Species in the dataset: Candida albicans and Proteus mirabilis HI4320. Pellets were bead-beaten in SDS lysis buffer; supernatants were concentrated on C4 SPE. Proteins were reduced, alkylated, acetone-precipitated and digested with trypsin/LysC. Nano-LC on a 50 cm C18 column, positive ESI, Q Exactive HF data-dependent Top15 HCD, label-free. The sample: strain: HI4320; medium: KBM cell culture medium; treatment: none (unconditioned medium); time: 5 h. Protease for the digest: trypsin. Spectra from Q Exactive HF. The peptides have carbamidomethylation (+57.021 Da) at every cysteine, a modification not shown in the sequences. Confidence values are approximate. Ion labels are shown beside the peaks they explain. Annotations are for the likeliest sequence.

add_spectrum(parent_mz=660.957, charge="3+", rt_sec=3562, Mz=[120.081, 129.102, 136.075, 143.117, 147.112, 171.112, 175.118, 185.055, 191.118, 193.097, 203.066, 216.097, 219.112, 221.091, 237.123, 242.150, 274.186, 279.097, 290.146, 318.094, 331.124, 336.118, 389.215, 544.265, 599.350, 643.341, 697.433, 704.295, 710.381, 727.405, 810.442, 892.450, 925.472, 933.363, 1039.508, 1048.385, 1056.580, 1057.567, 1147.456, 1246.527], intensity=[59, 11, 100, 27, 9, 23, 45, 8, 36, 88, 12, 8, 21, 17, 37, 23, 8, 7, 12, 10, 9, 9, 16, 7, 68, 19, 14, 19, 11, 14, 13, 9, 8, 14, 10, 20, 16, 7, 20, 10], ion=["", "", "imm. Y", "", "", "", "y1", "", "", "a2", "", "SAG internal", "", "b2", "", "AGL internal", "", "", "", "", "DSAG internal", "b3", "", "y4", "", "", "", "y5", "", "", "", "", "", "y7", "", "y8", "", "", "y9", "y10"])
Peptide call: GYDSAGLAVVDNDCHMTR (confidence 99%)
Mods: only the fixed ones
Monoisotopic mass: 1979.8466 Da
Explained intensity: 44%
Cleavages seen: 9 of 17
Taxon: Proteus mirabilis
Neutral mass: 1979.849 Da
Residues the ladder does not order: G1-Y2, S4-A8, N12-D13, H15-T17